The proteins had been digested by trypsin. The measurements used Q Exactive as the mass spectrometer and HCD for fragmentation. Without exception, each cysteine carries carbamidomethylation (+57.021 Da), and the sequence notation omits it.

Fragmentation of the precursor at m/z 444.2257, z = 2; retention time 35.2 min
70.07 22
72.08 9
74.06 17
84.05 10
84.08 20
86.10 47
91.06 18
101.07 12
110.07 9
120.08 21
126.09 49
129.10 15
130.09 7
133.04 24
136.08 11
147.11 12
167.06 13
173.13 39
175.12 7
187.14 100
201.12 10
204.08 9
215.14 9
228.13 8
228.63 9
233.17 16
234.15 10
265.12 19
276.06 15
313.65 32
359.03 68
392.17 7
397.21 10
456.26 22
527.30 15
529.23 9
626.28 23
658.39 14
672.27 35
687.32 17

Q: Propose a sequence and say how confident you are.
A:
* SICAPPSR: 0.98

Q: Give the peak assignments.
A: 86.10 L/I immonium | 173.13 a2+ | 133.04 C(cam) immonium | 70.07 P immonium | 456.26 y4+ | 687.32 y6+ | 527.30 y5+ | 201.12 b2+ | 228.63 y4++ | 175.12 y1+

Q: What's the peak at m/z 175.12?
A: What appears at m/z 175.12 is y1+, namely the last residue (R), charge 1+.